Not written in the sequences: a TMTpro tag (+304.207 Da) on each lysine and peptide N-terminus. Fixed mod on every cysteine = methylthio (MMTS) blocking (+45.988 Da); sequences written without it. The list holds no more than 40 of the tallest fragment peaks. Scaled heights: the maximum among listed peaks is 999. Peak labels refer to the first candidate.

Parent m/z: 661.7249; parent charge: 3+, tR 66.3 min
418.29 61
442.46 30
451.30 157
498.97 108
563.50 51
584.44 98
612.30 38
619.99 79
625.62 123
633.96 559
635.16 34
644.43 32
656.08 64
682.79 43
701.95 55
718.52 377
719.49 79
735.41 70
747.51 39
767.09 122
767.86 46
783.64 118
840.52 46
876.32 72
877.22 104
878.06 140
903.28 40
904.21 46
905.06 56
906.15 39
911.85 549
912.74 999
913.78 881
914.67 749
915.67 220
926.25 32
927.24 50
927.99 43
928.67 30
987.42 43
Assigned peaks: b1 (418.29), y1 (451.30), y3++ (498.97), y6++ (701.95), b7++ (767.09), y7++ (783.64), b5 (987.42)
Leading candidate: LYCQELKK (prob. 0.90)
PTMs: only the fixed ones; Formula: C71[13C]21H154N14[15N]6O22S2; Mass error: +0.7 ppm; Taxon: Homo sapiens; Measured neutral mass: 1982.153 Da; Residues the ladder does not order: C3-E5, L6-K7

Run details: Taxonomy: Homo sapiens. Conditions of this sample: strain: neuroblastoma cell line expressing inducible ALK-BirA*; material: cells; extract: streptavidin pull-down of biotinylated proteins. Digestion: trypsin. Note that the data were acquired on Orbitrap Fusion Lumos with CID fragmentation. Fragment masses are of low resolution, good to about 0.5 m/z.